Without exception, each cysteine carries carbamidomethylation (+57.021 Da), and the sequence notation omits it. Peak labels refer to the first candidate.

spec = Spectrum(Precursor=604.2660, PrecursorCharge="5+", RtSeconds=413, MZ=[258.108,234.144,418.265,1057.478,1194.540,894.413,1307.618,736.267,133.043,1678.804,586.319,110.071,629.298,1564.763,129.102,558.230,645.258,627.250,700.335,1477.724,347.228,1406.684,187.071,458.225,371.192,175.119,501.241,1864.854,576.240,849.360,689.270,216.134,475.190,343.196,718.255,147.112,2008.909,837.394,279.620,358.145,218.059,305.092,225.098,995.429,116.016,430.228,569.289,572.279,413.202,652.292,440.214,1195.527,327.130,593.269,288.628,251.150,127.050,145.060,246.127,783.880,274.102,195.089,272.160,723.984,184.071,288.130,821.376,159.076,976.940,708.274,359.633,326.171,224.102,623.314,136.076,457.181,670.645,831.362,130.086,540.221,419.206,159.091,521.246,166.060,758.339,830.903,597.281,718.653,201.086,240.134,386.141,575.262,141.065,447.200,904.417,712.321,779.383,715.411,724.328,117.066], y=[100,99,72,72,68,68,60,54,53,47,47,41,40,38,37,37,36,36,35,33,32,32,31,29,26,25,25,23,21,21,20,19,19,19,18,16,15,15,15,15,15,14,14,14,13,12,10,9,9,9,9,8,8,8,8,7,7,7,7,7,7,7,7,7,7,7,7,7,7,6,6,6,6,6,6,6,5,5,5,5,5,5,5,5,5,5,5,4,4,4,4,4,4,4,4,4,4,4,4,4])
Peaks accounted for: 110.071 -> immonium H, 117.066 -> internal-GS-CO, 127.050 -> internal-GS-H2O, 133.043 -> immonium C(cam), 136.076 -> immonium Y, 141.065 -> internal-SA-H2O, 145.060 -> internal-GS, 159.076 -> internal-SA, 175.119 -> y1, 187.071 -> internal-GE, 195.089 -> internal-GH, 218.059 -> internal-CG, 225.098 -> b2, 251.150 -> internal-LH, 274.102 -> internal-SGE, 279.620 -> b5-H2O 2+, 288.628 -> b5 2+, 305.092 -> internal-CGS, 327.130 -> internal-PND, 359.633 -> b6-H2O 2+, 419.206 -> y8 2+, 447.200 -> a4, 457.181 -> b4-H2O, 475.190 -> b4, 501.241 -> y4, 558.230 -> b5-H2O, 572.279 -> y5, 576.240 -> b5, 629.298 -> y6, 700.335 -> y7, 708.274 -> a6, 718.255 -> b6-H2O, 736.267 -> b6, 830.903 -> y16-H2O 2+, 837.394 -> y8, 849.360 -> b7, 894.413 -> y9, 904.417 -> y17 2+, 1057.478 -> y10, 1194.540 -> y11, 1307.618 -> y12, 1406.684 -> y13, 1477.724 -> y14, 1564.763 -> y15, 1678.804 -> y16, 1864.854 -> y18, 2008.909 -> y20
Proposed peptide: HSSYTCICGSGENSAVLHYGHAGAPNDR, 99%
PTMs: only the fixed ones
Molecular formula: C124H185N41O44S2
Matched intensity: 56%
Cleavages seen: 22 of 27
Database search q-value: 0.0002
Precursor neutral mass: 3016.294 Da
Residues whose order the peaks leave open: H1-S2, S3-Y4, G9-S10, P25-D27

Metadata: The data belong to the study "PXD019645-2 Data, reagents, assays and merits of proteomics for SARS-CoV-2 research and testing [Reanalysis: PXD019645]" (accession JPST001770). Proteins were digested with trypsin. The mass spectrometer was Orbitrap Fusion Lumos.